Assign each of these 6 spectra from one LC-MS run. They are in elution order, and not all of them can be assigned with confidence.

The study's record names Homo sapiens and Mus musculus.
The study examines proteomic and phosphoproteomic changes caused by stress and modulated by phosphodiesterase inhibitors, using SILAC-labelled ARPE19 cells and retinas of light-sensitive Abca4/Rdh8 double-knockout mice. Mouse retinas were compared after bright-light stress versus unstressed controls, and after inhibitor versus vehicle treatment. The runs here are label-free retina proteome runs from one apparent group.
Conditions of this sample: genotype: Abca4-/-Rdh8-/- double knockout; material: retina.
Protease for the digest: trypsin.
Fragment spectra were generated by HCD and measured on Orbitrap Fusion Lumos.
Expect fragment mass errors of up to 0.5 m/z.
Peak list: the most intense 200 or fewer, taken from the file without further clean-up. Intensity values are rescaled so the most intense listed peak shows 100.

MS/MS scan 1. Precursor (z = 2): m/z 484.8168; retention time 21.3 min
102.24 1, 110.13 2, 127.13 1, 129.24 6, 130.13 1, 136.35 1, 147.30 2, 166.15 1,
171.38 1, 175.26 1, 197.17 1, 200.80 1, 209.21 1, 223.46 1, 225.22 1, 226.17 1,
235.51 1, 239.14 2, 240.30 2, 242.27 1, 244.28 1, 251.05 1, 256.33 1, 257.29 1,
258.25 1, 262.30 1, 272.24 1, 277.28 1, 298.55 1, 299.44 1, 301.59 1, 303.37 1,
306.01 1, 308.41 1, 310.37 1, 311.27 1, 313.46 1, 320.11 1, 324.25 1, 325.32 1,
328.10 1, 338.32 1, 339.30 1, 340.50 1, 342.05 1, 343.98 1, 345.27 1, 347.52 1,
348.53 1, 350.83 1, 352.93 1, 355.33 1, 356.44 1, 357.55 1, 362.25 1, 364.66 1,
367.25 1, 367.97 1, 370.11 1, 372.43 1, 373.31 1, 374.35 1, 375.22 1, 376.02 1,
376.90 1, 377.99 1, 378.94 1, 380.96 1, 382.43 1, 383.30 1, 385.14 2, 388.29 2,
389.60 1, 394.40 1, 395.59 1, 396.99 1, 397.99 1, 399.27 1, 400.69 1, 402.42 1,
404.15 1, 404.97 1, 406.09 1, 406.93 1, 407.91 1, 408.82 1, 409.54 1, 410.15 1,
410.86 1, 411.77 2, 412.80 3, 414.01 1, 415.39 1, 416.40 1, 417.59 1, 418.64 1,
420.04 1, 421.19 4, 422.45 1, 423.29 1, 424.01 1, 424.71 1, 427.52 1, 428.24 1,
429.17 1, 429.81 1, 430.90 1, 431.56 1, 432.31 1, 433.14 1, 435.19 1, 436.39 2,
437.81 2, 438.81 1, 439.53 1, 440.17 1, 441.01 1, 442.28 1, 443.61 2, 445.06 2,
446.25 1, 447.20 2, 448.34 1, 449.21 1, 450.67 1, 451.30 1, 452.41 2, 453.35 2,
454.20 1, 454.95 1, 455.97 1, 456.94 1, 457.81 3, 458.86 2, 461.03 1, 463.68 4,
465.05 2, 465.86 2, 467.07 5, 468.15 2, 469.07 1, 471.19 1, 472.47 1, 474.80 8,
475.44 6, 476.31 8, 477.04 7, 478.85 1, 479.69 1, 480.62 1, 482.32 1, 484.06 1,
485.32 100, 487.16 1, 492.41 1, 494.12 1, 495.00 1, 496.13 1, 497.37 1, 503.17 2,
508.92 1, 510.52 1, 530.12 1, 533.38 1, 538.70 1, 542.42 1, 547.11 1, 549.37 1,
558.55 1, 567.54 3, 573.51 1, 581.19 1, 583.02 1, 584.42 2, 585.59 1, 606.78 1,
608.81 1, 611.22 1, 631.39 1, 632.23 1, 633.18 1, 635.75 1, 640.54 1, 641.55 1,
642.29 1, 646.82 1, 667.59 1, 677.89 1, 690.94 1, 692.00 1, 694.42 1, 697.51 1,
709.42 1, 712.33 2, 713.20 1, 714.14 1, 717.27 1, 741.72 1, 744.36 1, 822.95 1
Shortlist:
#1 KQKPVLQK, probability 60%
Interpreted peaks: y1 147.30; b2-H2O 239.14; b2 257.29; b3-H2O 367.25; b3 385.14; y3 388.29; y7++ 421.19; prec-H2O++ 476.31; b4 482.32; y5 584.42; y5 13C 585.59

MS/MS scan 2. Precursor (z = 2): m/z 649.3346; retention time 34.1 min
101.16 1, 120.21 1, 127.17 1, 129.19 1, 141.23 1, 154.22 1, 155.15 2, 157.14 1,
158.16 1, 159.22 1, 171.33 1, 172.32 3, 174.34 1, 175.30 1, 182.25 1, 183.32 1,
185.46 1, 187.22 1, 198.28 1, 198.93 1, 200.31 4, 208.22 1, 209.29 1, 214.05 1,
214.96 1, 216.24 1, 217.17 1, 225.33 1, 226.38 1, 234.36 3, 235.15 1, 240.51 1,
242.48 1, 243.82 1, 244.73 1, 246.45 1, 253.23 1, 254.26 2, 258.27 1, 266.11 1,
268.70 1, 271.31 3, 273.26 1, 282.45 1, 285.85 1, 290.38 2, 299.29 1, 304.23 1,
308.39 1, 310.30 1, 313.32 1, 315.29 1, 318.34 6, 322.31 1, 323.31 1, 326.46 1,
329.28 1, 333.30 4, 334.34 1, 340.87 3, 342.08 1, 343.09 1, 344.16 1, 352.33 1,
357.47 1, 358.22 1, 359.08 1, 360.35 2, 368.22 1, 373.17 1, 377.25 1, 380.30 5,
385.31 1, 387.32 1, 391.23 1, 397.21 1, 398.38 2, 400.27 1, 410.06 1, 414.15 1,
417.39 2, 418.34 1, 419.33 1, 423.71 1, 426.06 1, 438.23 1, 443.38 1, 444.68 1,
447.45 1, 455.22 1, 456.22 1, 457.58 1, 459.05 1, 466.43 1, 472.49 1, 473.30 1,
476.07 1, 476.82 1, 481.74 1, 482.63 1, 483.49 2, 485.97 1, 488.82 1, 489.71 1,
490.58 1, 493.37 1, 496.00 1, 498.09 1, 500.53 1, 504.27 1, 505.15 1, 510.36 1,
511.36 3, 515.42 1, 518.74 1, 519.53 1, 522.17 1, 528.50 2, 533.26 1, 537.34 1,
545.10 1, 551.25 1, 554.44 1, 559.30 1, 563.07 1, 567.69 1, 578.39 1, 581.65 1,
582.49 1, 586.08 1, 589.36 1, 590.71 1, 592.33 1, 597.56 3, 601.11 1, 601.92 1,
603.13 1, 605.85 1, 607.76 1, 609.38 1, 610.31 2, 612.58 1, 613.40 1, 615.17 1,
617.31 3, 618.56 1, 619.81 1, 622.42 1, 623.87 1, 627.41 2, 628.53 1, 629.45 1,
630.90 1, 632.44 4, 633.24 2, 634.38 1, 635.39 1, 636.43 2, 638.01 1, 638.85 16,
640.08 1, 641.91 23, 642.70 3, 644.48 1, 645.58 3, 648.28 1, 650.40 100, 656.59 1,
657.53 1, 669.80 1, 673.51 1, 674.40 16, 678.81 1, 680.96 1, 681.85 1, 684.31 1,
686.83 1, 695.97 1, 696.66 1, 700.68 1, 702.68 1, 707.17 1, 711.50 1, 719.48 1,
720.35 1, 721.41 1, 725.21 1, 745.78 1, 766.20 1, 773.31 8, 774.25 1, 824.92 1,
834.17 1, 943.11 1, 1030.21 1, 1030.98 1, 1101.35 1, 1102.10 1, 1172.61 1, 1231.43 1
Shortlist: no peptide assigned

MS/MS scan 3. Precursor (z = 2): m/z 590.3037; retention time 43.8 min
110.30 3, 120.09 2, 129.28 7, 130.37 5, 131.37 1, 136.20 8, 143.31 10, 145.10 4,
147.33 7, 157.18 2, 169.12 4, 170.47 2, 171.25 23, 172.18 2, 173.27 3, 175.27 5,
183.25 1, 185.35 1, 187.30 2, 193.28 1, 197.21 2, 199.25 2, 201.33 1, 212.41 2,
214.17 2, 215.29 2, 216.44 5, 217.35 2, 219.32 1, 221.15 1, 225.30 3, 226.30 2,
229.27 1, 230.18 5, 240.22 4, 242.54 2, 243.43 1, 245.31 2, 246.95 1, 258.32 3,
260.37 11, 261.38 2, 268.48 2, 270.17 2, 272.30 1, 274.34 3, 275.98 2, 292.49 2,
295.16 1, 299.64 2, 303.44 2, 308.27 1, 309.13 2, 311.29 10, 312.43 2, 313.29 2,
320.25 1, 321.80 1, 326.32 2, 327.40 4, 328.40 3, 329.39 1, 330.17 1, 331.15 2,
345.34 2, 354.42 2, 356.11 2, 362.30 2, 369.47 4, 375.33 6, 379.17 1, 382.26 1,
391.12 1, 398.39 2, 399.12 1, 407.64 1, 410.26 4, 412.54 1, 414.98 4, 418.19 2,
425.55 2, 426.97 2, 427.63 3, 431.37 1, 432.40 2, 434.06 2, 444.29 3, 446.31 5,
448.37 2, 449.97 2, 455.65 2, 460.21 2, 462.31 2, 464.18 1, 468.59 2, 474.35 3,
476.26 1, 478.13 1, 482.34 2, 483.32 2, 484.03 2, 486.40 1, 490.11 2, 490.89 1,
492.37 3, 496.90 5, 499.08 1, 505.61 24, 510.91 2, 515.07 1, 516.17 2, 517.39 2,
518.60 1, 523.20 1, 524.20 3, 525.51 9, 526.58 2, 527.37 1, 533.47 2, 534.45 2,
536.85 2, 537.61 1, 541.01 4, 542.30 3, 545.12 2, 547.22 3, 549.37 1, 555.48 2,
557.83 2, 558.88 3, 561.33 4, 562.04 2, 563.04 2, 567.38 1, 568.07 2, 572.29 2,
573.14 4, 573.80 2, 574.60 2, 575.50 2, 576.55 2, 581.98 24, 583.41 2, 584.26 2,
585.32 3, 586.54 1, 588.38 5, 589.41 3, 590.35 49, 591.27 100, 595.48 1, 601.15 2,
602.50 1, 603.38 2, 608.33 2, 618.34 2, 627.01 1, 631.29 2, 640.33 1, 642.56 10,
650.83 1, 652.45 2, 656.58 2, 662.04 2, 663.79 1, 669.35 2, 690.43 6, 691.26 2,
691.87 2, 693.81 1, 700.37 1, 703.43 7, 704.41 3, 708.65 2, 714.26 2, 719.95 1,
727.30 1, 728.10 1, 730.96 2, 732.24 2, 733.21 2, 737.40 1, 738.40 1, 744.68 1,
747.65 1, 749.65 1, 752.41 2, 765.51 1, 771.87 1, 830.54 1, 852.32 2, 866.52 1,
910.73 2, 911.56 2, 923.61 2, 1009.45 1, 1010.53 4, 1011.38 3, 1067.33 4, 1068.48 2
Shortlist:
#1 AVVGYEDGTIR, probability 80%
Interpreted peaks: imm Y 136.20; a2 143.31; b2 171.25; y1 175.27; b4 327.40; y4 446.31; y9++ 505.61; y5 561.33; y6 690.43; y6 13C 691.26

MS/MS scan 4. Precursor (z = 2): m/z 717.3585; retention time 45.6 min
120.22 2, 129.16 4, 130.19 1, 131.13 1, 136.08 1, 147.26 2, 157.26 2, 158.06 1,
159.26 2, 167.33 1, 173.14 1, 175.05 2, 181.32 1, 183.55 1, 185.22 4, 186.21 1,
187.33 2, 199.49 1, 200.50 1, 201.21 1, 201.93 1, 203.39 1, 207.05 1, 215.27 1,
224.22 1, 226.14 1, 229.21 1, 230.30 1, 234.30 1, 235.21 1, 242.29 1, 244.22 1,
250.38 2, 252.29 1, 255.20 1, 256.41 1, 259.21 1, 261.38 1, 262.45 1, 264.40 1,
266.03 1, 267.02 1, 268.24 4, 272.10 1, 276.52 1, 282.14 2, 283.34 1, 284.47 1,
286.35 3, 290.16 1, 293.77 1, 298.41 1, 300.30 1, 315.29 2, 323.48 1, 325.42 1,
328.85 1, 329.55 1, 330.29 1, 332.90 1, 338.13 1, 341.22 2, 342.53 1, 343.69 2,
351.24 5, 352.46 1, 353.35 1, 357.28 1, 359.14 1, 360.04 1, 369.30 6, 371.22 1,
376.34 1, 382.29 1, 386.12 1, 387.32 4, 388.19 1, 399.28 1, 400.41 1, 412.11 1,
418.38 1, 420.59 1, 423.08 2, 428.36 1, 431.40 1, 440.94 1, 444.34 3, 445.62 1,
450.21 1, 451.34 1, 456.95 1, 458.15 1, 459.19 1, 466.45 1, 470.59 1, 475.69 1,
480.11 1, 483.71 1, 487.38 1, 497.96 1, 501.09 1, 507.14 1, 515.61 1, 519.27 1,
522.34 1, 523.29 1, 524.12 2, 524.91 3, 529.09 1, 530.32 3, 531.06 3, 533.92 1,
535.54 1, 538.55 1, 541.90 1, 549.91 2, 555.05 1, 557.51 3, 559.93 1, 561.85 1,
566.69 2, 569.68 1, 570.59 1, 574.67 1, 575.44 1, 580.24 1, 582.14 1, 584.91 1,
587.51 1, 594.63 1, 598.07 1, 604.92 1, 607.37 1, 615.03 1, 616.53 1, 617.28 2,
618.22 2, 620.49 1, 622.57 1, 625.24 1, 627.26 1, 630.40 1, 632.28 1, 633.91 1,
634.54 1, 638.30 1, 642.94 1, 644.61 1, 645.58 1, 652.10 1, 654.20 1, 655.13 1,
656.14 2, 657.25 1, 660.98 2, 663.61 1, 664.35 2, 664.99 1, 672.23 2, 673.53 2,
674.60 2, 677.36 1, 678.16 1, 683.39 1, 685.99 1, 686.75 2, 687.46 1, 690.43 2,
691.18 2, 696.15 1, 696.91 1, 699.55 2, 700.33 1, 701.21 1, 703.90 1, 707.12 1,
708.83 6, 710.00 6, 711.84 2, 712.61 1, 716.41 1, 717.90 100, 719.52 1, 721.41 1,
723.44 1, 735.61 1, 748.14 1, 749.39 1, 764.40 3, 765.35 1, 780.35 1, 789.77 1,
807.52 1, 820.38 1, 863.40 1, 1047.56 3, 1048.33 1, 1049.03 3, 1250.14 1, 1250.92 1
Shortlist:
#1 SPTTPSVFSPSGNR, probability 85%
Interpreted peaks: imm F 120.22; y1 175.05; b2 185.22; b3-H2O 268.24; b3 286.35; b4-H2O 369.30; b4 387.32; b4 13C 388.19; y5 530.32; y6 617.28; y7 764.40; y7 13C 765.35; y8 863.40; y10 1047.56

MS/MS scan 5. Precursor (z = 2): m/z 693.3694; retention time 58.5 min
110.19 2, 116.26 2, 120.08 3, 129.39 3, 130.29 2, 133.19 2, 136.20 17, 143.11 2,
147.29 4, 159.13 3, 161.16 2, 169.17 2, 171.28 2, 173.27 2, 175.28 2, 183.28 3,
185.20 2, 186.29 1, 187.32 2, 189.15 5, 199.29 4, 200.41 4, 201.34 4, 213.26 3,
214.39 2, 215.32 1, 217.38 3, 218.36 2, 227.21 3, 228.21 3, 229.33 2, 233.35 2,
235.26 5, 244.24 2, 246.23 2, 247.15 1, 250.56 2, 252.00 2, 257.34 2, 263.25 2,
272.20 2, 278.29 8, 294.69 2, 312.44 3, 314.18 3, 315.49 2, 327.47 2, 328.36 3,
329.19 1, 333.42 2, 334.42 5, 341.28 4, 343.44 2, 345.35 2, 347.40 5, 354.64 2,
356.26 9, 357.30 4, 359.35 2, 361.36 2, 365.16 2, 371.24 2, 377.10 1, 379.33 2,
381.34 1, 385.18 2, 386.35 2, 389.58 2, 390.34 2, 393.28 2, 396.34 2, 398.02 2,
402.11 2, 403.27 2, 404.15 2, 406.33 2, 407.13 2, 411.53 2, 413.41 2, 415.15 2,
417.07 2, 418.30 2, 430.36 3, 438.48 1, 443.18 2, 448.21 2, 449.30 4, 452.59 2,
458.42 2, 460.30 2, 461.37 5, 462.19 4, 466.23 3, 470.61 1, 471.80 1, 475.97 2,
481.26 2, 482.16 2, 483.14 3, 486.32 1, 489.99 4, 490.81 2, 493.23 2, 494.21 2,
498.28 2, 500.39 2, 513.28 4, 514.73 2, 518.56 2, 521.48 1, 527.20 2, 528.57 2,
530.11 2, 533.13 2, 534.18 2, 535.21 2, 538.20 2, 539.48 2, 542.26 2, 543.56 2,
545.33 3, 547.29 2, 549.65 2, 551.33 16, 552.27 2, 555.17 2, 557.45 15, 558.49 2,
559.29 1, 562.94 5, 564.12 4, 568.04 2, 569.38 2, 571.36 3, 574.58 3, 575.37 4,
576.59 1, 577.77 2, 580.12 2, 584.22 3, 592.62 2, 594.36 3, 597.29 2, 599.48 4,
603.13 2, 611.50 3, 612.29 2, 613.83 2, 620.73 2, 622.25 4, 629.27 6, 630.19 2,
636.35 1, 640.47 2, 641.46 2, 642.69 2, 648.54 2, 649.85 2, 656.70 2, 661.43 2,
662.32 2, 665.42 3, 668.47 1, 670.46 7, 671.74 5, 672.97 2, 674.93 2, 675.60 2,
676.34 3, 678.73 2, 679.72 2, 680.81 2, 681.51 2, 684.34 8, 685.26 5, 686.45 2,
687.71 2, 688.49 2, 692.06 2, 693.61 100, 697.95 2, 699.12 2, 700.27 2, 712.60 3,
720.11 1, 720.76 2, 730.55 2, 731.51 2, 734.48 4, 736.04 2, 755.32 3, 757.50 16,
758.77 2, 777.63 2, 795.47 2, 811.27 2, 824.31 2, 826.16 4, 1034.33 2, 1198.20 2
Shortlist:
#1 STYNYSLPITVK, probability 80%
Interpreted peaks: imm Y 136.20; a2 161.16; b2 189.15; y2 246.23; b4-H2O 448.21; y4 460.30; b4 466.23; y5 557.45; y5 13C 558.49; b5 629.27; b5 13C 630.19; y6 670.46; prec-H2O++ 684.34; y7 757.50

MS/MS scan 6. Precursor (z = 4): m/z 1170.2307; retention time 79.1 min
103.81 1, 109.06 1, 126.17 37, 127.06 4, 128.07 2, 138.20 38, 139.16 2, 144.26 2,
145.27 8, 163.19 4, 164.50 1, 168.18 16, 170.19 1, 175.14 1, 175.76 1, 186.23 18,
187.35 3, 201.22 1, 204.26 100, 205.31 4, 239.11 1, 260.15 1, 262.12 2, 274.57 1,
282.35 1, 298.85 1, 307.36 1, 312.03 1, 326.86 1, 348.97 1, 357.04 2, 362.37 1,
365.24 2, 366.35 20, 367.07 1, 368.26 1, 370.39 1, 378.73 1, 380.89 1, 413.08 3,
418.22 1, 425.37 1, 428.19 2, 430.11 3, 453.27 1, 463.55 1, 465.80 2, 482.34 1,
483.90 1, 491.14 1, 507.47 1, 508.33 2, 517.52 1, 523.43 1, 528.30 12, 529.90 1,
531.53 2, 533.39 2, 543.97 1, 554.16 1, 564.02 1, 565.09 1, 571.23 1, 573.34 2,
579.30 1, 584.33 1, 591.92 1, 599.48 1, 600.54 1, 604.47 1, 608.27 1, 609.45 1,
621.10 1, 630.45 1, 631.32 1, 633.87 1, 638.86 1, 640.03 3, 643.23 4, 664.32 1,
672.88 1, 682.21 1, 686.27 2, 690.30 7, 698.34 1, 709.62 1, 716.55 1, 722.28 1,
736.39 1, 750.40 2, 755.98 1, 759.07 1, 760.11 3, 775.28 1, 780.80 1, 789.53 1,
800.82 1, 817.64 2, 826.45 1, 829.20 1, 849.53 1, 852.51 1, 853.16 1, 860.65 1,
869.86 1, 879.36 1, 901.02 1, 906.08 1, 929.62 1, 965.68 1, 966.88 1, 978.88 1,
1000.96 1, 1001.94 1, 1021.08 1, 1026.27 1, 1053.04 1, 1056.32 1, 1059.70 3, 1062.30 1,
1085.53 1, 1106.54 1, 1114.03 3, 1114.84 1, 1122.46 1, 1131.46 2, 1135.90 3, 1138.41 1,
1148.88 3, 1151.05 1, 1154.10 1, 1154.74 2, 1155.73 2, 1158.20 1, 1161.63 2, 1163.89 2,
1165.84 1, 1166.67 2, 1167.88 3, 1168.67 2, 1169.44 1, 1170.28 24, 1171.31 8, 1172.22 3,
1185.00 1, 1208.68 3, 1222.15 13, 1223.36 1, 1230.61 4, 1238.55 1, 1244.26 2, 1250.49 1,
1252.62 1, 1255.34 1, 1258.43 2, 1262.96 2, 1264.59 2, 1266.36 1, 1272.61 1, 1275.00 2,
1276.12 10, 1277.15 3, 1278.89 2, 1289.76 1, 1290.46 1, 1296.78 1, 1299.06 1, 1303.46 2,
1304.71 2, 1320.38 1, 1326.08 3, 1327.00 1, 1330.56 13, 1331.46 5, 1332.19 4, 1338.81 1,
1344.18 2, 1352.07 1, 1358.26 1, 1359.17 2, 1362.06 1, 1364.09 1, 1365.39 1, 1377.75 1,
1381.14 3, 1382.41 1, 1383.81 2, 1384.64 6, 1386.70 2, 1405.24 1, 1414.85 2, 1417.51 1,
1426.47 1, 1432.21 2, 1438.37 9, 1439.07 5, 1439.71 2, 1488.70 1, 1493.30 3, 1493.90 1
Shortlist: no reliable match